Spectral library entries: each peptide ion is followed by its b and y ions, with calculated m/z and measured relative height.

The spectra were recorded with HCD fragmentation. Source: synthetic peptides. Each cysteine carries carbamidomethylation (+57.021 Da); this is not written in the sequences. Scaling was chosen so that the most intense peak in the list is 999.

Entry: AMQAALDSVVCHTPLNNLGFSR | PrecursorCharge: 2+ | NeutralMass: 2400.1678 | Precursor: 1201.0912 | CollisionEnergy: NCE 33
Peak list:
175.119: 235 [y1] | 331.143: 281 [b3] | 402.181: 182 [b4] | 473.218: 288 [b5] | 701.329: 158 [b7] |
850.930: 187 [y15^2+] | 1017.548: 999 [y9] | 1118.595: 215 [y10] | 1255.654: 423 [y11] | 1415.685: 365 [y12] |
1514.753: 472 [y13]
END

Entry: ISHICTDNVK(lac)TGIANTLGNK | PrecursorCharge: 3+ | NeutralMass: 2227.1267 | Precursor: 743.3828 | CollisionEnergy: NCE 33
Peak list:
147.113: 250 [y1] | 201.123: 75 [b2] | 216.134: 74 [y4^2+] | 261.156: 80 [y2] | 318.177: 266 [y3] |
338.182: 446 [b3] | 359.198: 181 [y7^2+] | 431.261: 163 [y4] | 451.266: 293 [b4] | 532.309: 158 [y5] |
594.833: 77 [y11^2+] | 646.352: 345 [y6] | 717.389: 597 [y7] | 830.473: 214 [y8] | 887.495: 731 [y9] |
988.542: 999 [y10] | 1188.658: 281 [y11]
END

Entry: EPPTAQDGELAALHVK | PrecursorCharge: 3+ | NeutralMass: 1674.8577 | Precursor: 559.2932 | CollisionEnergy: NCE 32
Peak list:
147.113: 907 [y1] | 227.103: 157 [b2] | 246.181: 325 [y2] | 284.184: 122 [y5^2+] | 319.703: 90 [y6^2+] |
383.240: 407 [y3] | 469.277: 25 [y9^2+] | 496.240: 108 [b5] | 496.324: 242 [y4] | 526.790: 35 [y10^2+] |
567.361: 519 [y5] | 590.820: 121 [y11^2+] | 624.299: 14 [b6] | 626.338: 76 [y12^2+] | 638.398: 999 [y6] |
676.862: 12 [y13^2+] | 725.388: 823 [y14^2+] | 739.326: 54 [b7] | 751.482: 424 [y7] | 880.525: 92 [y8] |
925.390: 107 [b9] | 937.547: 249 [y9] | 1038.474: 12 [b10] | 1052.573: 343 [y10] | 1180.632: 15 [y11] |
1352.717: 22 [y13]
END

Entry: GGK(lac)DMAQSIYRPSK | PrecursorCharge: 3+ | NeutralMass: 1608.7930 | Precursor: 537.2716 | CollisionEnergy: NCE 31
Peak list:
115.050: 383 [b2] | 147.113: 671 [y1] | 234.145: 69 [y2] | 315.166: 928 [b3] | 316.639: 17 [b6^2+] |
331.198: 239 [y3] | 380.668: 6 [b7^2+] | 382.227: 126 [y6^2+] | 424.184: 10 [b8^2+] | 425.743: 129 [y7^2+] |
430.193: 234 [b4] | 487.299: 160 [y4] | 489.772: 89 [y8^2+] | 525.291: 254 [y9^2+] | 561.234: 185 [b5] |
590.811: 403 [y10^2+] | 632.271: 119 [b6] | 640.309: 146 [b11^2+] | 648.324: 719 [y11^2+] | 650.362: 999 [y5] |
732.351: 12 [b13^2+] | 748.382: 161 [y12^2+] | 760.329: 29 [b7] | 763.446: 322 [y6] | 850.478: 762 [y7] |
960.445: 11 [b9] | 978.537: 355 [y8] | 1049.574: 60 [y9] | 1180.614: 7 [y10]
END

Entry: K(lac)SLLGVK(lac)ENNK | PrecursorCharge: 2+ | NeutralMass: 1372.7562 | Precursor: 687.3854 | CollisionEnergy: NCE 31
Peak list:
147.113: 939 [y1] | 261.156: 92 [y2] | 288.155: 547 [b2] | 375.199: 135 [y3] | 401.239: 718 [b3] |
402.217: 7 [y6^2+] | 504.241: 241 [y4] | 514.324: 93 [b4] | 670.413: 65 [b6] | 704.357: 326 [y5] |
803.426: 149 [y6] | 860.447: 999 [y7] | 870.529: 13 [b7] | 973.531: 446 [y8] | 999.572: 32 [b8] |
1086.615: 390 [y9] | 1173.647: 123 [y10]
END

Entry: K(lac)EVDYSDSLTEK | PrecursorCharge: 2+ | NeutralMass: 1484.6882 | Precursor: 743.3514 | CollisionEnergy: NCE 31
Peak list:
147.113: 671 [y1] | 276.155: 152 [y2] | 330.166: 999 [b2] | 377.203: 290 [y3] | 390.193: 85 [y7^2+] |
397.682: 37 [b6^2+] | 429.234: 260 [b3] | 490.287: 24 [y4] | 529.238: 90 [y9^2+] | 544.261: 131 [b4] |
577.319: 280 [y5] | 670.299: 97 [b11^2+] | 692.346: 130 [y6] | 779.378: 280 [y7] | 942.441: 218 [y8] |
996.416: 71 [b8] | 1057.468: 327 [y9] | 1156.537: 487 [y10] | 1285.579: 186 [y11]
END